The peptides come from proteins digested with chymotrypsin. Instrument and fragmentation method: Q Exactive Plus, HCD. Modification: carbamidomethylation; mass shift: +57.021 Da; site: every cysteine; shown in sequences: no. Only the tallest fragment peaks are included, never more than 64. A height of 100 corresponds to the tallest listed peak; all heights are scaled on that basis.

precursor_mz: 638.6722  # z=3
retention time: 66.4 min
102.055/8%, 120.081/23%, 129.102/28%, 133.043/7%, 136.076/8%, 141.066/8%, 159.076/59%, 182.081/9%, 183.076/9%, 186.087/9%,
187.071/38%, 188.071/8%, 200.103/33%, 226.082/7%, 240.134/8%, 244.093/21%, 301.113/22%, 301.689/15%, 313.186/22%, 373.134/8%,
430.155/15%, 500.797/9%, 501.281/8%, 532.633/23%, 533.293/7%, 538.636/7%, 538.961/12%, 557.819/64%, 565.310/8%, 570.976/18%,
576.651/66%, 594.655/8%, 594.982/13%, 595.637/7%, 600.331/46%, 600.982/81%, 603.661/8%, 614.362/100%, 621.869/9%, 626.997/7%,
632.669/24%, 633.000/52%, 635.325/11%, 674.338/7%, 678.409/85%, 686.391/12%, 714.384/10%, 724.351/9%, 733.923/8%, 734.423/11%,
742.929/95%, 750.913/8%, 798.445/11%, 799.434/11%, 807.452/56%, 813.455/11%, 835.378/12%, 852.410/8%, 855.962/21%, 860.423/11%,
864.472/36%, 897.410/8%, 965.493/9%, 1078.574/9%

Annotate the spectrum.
[(301.689, "y5++"), (500.797, "y9++"), (557.819, "y10++ +N"), (614.362, "y11++ +I"), (678.409, "y12++ +K"), (742.929, "y13++ +E"), (807.452, "y14++ +E"), (538.636, "y14+++"), (864.472, "y15++ +N"), (576.651, "y15+++"), (600.331, "y16+++ +A"), (187.071, "b2 +DA"), (301.113, "b3 +N"), (430.155, "b4 +E"), (714.384, "y6-NH3"), (813.455, "y7-NH3"), (733.923, "y13-H2O++"), (734.423, "y13-NH3++"), (798.445, "y14-H2O++"), (855.962, "y15-NH3++"), (159.076, "a2"), (632.669, "parent-H2O+++"), (633.000, "parent-NH3+++"), (186.087, "AN internal"), (226.082, "NE-H2O internal"), (244.093, "NE internal"), (373.134, "NEE internal"), (102.055, "Imm-E")]

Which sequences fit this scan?
DANEEKINAVVETGRRL (high)